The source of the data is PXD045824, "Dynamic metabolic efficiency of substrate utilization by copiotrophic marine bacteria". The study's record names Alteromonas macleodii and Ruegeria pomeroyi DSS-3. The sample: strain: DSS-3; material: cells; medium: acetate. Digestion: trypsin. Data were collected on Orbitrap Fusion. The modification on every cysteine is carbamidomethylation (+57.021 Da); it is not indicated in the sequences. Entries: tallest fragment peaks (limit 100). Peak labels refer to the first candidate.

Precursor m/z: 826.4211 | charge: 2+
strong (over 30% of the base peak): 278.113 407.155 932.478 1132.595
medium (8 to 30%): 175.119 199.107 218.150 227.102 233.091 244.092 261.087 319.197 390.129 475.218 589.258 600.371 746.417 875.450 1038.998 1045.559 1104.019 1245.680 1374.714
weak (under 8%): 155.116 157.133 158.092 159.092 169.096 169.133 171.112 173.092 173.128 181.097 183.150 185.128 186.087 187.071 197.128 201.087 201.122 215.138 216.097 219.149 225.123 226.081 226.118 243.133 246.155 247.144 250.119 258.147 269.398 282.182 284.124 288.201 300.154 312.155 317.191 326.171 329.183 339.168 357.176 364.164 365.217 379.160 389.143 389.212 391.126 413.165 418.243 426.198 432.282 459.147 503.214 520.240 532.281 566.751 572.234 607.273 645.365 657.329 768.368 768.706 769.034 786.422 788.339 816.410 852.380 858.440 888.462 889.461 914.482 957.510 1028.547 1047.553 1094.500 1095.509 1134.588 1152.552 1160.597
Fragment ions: y1 175.119, y2 246.155, y3 317.191, y4 418.243, y5 532.281, y6 645.365, y7 746.417, y8 875.450, y9 932.478, y10 1045.559, y11 1132.595, y12 1245.680, y13 1374.714, b2 278.113, b3 407.155, b4 520.240, b5 607.273, y1-NH3 158.092, y8-NH3 858.440, y9-H2O 914.482, y10-NH3 1028.547, b2-NH3 261.087, b3-H2O 389.143, b3-NH3 390.129, b4-NH3 503.214, b5-H2O 589.258, a2 250.119, a3 379.160, internal IG 171.112, internal TA 173.092, internal LS-CO 173.128, internal GE 187.071, internal TL-H2O 197.128, internal LS 201.122, internal TL 215.138, internal NT 216.097, internal EL-H2O 225.123, internal NE-H2O 226.081, internal EL 243.133, internal NE 244.092, internal SIG 258.147, internal IGE 300.154, internal TLN 329.183, internal NEL-H2O 339.168, internal NEL 357.176
Leading candidate: YNELSIGETLNTAAR [0.99]
Chemical formula: C70H114N20O26
Theoretical neutral mass: 1650.8213 Da
Error: +3.8 ppm
Intensity explained: 70%
Bonds covered: 13 of 14
Protein: Phenylacetic acid degradation protein PaaZ (paaZ, Q5LVG7)
Position in protein: 535-549
Precursor neutral mass: 1650.828 Da
Residues the ladder does not order: Y1-N2